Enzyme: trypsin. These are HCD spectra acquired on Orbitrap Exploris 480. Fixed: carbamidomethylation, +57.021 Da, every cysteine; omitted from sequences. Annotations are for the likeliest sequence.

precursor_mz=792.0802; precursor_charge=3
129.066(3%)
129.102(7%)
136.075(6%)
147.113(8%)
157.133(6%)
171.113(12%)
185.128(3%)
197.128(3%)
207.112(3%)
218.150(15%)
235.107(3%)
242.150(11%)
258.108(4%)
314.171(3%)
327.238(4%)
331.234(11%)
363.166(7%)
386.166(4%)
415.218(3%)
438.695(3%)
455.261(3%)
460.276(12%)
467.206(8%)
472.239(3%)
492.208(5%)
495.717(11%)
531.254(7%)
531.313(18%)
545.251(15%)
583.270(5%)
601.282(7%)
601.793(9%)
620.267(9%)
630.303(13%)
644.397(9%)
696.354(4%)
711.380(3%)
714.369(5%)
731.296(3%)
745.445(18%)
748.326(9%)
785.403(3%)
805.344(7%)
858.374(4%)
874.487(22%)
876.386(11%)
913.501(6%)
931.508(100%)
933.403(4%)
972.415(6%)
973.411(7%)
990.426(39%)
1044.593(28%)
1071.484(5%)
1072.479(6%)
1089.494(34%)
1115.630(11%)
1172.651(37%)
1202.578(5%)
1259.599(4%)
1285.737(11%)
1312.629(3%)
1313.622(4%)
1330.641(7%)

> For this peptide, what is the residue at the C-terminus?
Residue: lysine (K).

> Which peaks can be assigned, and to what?
y1 = 147.113 | y2 = 218.150 | y3 = 331.234 | y4 = 460.276 | y5 = 531.313 | y6 = 644.397 | y7 = 745.445 | y8 = 874.487 | y9 = 931.508 | y10 = 1044.593 | y11 = 1115.630 | y12 = 1172.651 | y13 = 1285.737 | b2 = 235.107 | b3 = 363.166 | b4 = 492.208 | b5 = 620.267 | b7 = 748.326 | b8 = 805.344 | b9 = 876.386 | b10 = 933.403 | b11 = 990.426 | b12 = 1089.494 | b13 = 1202.578 | b14 = 1259.599 | b15 = 1330.641 | y1-H2O = 129.102 | y9-H2O = 913.501 | b7-NH3 = 731.296 | b9-H2O = 858.374 | b11-H2O = 972.415 | b12-H2O = 1071.484 | b15-H2O = 1312.629 | b15-NH3 = 1313.622 | a2 = 207.112 | internal-GA = 129.066 | internal-AI-CO = 157.133 | internal-LG = 171.113 | internal-AI = 185.128 | internal-LGA = 242.150 | internal-QE = 258.108 | internal-IAE = 314.171 | internal-QEQ = 386.166 | internal-ETIA = 415.218 | Imm-Y = 136.075 | b11-H2O M+1 = 973.411 | b12-H2O M+1 = 1072.479

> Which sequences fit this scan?
YAQEQGAGAGGVLGAIGETIAEIAK
Match confidence: very strong, 99%

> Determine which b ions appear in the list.
b2, b3, b4, b5, b7, b8, b9, b10, b11, b12, b13, b14 and b15.

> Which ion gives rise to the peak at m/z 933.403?
m/z 933.403 is identified as b10, representing the first 10 residues (YAQEQGAGAG), charge 1+.